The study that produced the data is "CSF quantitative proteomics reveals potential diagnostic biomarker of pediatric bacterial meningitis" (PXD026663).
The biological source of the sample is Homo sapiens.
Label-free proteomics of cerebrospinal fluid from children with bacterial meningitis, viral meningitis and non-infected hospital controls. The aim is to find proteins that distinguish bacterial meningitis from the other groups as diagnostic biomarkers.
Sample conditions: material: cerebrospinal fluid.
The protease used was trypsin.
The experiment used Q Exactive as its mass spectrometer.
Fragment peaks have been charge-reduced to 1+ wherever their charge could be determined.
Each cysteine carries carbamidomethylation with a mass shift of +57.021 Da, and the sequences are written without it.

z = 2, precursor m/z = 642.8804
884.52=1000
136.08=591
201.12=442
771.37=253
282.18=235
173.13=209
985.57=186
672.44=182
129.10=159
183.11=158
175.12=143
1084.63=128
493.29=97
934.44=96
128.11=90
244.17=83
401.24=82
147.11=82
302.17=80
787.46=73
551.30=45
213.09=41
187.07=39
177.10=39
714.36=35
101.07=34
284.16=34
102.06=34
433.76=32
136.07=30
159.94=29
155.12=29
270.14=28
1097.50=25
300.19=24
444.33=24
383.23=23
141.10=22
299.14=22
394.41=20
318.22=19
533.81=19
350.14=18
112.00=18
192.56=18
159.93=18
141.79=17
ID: VTVTPDGTLIIR, 99%
Monoisotopic mass: 1283.7449 Da; Error: +1.0 ppm; Share of listed intensity explained: 67%; Backbone bonds with an ion: 7 of 11; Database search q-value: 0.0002; Protein: Contactin-2 (CNTN2, Q02246); Location: 465-476; Neutral mass: 1283.746 Da
Fragment ions:
173.13 → a2
175.12 → y1
183.11 → b2-H2O
201.12 → b2
213.09 → int PD
282.18 → b3-H2O
284.16 → int TVT-H2O
300.19 → b3
302.17 → int TVT
383.23 → b4-H2O
401.24 → b4
433.76 → y8-H2O^2
493.29 → y9^2
533.81 → y10-H2O^2
672.44 → y6
771.37 → b8
787.46 → y7
884.52 → y8
985.57 → y9
1084.63 → y10